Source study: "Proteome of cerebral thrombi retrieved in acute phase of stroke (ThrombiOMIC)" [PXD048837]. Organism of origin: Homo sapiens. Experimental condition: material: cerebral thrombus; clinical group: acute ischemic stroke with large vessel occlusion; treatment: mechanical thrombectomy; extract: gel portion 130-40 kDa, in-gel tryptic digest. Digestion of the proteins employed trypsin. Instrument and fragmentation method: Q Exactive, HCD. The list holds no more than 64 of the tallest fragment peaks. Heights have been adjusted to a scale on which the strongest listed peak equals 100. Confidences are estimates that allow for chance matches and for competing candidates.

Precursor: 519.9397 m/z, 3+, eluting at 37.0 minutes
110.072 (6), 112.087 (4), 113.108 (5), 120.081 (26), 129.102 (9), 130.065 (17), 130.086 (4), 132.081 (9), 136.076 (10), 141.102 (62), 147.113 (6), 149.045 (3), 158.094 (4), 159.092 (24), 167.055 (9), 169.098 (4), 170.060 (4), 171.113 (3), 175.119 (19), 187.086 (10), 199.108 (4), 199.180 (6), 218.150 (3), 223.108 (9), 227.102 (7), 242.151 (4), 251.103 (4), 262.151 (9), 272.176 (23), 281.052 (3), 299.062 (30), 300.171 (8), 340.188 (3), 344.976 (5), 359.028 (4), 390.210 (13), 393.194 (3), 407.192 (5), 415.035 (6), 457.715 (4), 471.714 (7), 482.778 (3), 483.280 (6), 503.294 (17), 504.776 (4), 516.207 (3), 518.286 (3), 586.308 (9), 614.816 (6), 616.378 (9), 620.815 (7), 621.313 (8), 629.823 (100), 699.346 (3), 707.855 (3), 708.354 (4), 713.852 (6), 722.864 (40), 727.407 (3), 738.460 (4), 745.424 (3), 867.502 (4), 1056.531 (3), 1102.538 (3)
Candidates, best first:
- LWSYLQELLQSR with a sodium ion in place of a proton (+21.982 Da); the site is not settled (90%)
Species: Homo sapiens
Fragment assignments: 175.119 [y1 +R]; 262.151 [y2 +S]; 390.210 [y3 +Q]; 503.294 [y4 +L]; 616.378 [y5 +L]; 504.776 [y8(2+) +LQE[+21.9819]]; 586.308 [y9(2+) +Y]; 629.823 [y10(2+) +S]; 722.864 [y11(2+) +W]; 300.171 [b2 +LW]; 158.094 [y1-NH3]; 620.815 [y10-H2O(2+)]; 621.313 [y10-NH3(2+)]; 713.852 [y11-H2O(2+)]; 272.176 [a2]; 223.108 [internal SY-CO]; 242.151 [internal LQ]; 251.103 [internal SY]; 112.087 [Imm-R-NH3]; 136.076 [Imm-Y]; 159.092 [Imm-W]